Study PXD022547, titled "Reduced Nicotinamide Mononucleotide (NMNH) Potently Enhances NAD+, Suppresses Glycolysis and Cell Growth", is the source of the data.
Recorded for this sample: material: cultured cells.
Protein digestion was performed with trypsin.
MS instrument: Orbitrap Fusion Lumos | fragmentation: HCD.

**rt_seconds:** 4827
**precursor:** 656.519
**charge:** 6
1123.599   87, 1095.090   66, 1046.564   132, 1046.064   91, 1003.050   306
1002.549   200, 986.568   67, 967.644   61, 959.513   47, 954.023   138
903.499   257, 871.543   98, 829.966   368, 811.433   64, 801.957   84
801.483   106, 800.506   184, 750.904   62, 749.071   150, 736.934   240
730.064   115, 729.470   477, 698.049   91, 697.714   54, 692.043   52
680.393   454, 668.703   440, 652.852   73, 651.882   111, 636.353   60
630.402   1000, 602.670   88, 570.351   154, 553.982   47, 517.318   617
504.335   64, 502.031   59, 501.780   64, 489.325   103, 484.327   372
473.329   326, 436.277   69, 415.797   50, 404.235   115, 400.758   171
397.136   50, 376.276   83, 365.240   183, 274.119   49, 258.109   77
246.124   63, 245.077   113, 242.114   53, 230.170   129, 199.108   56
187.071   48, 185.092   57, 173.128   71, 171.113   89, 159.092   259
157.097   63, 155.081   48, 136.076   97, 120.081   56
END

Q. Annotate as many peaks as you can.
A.
mz,ion
376.276,y1
473.329,y2
415.797,y3^2
967.644,y4
484.327,y4^2
570.351,y6^2
651.882,y7^2
680.393,y8^2
736.934,y9^2
829.966,y11^2
903.499,y12^2
602.670,y12^3
954.023,y13^2
636.353,y13^3
1002.549,y14^2
668.703,y14^3
1046.064,y15^2
697.714,y15^3
730.064,y16^3
749.071,y17^3
404.235,b2
517.318,b3
630.402,b4
729.470,b5
800.506,b6
871.543,b7
986.568,b8
489.325,a3
155.081,int. GP
157.097,int. PS-CO
171.113,int. VA
185.092,int. PS
187.071,int. AD
199.108,int. PT
242.114,int. GPS
245.077,int. DE
246.124,int. SW-CO
258.109,int. AAD
274.119,int. SW
120.081,Imm-F
136.076,Imm-Y
159.092,Imm-W
230.170,intact tag
698.049,y15^3 M+1
1003.050,y14^2 M+1
1046.564,y15^2 M+1

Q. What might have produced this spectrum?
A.
  (tmt)-SSIIVAADESTISWGPSPTFGELGYGDHK(tmt)PK(tmt) (confidence 99%)

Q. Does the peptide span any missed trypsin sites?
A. None present.

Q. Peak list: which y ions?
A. y1, y2, y3, y4, y6, y7, y8, y9, y11, y12, y13, y14, y15, y16 and y17.